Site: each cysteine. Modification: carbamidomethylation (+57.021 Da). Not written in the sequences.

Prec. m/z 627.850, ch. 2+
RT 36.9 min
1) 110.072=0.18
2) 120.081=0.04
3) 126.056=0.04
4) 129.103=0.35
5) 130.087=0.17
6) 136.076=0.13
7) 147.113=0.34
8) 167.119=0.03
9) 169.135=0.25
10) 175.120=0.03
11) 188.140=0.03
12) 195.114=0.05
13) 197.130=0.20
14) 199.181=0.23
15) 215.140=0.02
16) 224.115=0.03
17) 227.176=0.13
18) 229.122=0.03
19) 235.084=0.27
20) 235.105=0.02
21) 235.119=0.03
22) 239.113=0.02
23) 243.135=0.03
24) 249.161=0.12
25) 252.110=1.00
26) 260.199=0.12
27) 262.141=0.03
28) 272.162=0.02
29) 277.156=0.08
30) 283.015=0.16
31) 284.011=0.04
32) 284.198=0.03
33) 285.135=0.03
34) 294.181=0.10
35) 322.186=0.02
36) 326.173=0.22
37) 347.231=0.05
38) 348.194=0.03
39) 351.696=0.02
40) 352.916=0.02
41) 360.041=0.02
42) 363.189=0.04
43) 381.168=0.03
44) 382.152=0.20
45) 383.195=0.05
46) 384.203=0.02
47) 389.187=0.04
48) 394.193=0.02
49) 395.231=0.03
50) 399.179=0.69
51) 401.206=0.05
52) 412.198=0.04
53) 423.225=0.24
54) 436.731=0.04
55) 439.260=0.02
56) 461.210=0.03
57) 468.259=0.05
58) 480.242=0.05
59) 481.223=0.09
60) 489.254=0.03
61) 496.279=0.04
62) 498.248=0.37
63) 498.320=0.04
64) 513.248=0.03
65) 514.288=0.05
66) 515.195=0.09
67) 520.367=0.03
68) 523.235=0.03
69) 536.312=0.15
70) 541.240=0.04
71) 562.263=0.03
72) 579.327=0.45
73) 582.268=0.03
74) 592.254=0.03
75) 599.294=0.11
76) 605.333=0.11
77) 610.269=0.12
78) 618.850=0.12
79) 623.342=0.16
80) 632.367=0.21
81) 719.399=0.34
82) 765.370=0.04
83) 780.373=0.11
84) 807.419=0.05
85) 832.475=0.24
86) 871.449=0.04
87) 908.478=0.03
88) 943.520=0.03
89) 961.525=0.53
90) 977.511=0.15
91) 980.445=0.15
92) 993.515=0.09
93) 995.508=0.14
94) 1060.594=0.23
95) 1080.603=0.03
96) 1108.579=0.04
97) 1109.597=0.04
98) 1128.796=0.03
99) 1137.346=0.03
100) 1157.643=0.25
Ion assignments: 147.11: y1 +K, 260.20: y2 +L, 347.23: y3 +S, 632.37: y6 +PST, 719.40: y7 +S, 832.48: y8 +I, 961.53: y9 +E, 1060.59: y10 +V, 1157.64: y11 +P, 579.33: y11^2+, 195.11: b2 +PP, 294.18: b3 +V, 423.23: b4 +E, 536.31: b5 +I, 623.34: b6 +S, 807.42: b8 +PS, 908.48: b9 +T, 995.51: b10 +S, 1108.58: b11 +L, 129.10: y1-18, 130.09: y1-17, 943.52: y9-18, 605.33: b6-18, 977.51: b10-18, 167.12: a2, 395.23: a4, 1080.60: a11, 618.85: p-18^2+, 326.17: int. PVE, 439.26: int. PVEI
Peptide call: PPVEISPSTSLK
Confidence: 0.90
Chemical formula: C56H95N13O19
Monoisotopic mass: 1253.6867 Da
Organism: Homo sapiens
Precursor neutral mass: 1253.685 Da

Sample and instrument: Species: Homo sapiens. The experiment used HCD for fragmentation.